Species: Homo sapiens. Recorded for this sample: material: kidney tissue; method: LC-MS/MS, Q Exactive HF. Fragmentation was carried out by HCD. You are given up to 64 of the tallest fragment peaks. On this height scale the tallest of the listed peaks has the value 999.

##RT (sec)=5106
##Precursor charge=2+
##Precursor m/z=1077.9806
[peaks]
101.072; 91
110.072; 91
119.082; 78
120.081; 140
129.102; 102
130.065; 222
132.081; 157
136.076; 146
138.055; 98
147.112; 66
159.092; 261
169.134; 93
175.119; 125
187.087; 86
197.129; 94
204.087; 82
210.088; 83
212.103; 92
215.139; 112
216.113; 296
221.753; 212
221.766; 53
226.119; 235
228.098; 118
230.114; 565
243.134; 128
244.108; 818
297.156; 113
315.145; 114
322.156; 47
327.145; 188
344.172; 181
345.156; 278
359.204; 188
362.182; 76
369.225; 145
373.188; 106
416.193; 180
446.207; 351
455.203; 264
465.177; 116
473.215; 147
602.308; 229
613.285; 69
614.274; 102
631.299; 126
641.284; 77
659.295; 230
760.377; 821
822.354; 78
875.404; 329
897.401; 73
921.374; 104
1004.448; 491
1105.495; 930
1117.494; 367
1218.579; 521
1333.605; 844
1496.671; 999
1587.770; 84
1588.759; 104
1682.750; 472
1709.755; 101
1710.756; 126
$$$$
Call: GWTQWYDLTEDGTRPQAM
Posterior probability: 99%
Mods: none | Molecular formula: C95H135N25O31S | Share of listed intensity explained: 76% | Bond coverage: 12 of 17 | From protein: Extended synaptotagmin-2 (ESYT2, A0FGR8) | Organism: Homo sapiens | Measured neutral mass: 2153.947 Da | Residues the ladder does not order: G1-W2, G12-T13, P15-M18
Fragment annotation: imm Q 101.07 | imm Y 136.08 | imm W 159.09 | internal-LT-H2O 197.13 | internal-TQ-H2O 212.10 | internal-LT 215.14 | a2 216.11 | internal-PQ 226.12 | internal-TQ 230.11 | b2 244.11 | internal-PQA 297.16 | internal-QW 315.15 | b3-H2O 327.15 | b3 345.16 | internal-WTQ 416.19 | y4 446.21 | b4-H2O 455.20 | internal-WYD 465.18 | b4 473.22 | y5 602.31 | a5 631.30 | b5-H2O 641.28 | b5 659.30 | y7 760.38 | b6 822.35 | y8 875.40 | y15-NH3(2+) 897.40 | y9 1004.45 | y10 1105.50 | y11 1218.58 | y12 1333.61 | y13 1496.67 | y14 1682.75 | b14 1709.76 | b14 isotope 1710.76